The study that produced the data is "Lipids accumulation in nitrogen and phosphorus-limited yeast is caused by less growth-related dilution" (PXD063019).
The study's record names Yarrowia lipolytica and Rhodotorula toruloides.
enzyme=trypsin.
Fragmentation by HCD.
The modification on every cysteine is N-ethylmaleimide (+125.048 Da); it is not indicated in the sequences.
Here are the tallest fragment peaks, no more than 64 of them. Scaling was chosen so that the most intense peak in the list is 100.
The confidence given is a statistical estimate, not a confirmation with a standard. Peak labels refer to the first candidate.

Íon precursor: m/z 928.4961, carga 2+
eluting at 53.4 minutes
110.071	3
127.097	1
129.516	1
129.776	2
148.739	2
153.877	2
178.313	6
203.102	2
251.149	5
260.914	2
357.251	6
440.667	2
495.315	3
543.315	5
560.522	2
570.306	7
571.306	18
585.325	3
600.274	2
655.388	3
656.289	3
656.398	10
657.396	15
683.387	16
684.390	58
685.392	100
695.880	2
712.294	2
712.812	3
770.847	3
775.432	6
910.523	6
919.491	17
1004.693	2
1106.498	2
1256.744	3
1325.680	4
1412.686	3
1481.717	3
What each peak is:
357.251  y3
1256.744  y13
600.274  b5
1325.680  b13
1412.686  b14
585.325  y6-NH3
1481.717  b15-H2O
919.491  precursor-H2O^2+
Ranking:
1. QREADATNAALLASSPLK [0.60]
2. another sequence or form [0.40]
Measured neutral mass: 1854.978 Da